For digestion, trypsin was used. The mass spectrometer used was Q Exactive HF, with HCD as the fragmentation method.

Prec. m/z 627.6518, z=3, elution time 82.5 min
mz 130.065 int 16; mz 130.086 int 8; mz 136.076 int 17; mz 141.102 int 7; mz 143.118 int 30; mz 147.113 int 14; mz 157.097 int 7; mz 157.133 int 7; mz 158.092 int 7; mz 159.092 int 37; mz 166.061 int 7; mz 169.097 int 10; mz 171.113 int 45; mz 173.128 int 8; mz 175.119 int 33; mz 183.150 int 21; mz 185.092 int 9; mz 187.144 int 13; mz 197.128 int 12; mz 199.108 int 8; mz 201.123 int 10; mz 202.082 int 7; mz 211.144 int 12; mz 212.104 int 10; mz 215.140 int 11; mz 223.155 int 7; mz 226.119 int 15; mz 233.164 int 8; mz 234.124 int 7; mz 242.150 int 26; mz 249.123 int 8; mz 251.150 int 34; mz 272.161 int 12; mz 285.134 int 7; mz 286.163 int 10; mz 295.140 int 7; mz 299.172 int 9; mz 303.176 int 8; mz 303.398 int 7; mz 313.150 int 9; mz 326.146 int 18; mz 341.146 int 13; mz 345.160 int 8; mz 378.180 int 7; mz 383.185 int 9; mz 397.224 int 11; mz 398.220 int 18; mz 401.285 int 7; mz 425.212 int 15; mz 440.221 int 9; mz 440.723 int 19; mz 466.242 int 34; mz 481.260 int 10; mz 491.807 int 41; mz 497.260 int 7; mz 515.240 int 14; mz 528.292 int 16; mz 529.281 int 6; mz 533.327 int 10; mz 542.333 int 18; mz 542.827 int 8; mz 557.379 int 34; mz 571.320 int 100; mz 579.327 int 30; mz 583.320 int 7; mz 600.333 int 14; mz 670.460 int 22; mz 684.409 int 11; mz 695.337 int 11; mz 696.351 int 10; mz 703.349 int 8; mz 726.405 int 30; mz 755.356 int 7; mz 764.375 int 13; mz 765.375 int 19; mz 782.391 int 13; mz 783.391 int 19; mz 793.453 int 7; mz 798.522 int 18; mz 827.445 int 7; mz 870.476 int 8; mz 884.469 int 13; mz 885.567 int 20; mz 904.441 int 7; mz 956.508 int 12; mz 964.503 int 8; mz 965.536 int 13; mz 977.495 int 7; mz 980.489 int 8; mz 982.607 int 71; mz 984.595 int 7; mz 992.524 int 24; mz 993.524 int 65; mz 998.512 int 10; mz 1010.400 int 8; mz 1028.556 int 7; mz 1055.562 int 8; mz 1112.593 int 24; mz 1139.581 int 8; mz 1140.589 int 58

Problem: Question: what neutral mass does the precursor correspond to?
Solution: 1879.934 Da, from (m/z − 1.00728) × 3.

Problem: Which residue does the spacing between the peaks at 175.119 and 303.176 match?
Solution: The gap is 128.057, which matches glutamine (Q), residue mass 128.059.

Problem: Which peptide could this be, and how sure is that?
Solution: LGALGPAGDMNGTFLYQR
Reliability: high, 99%
Other possibilities: none

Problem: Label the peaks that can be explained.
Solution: 171.113 (b2) | 466.242 (y3) | 175.119 (y1) | 579.327 (y4) | 143.118 (a2) | 242.150 (b3) | 136.076 (Y immonium) | 884.469 (y7) | 998.512 (y8) | 980.489 (y8-H2O) | 303.176 (y2) | 827.445 (y6) | 158.092 (y1-NH3)

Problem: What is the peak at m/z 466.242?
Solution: You are looking at y3 at m/z 466.242, which corresponds to the last 3 residues (YQR), charge 1+.

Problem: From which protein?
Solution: NHS-like protein 1 (NHSL1, Q5SYE7), residues 345 to 362.

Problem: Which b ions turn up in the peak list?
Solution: b2 and b3.

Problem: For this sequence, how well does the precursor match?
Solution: The theoretical m/z is 627.6490, which gives an error of +4.5 ppm.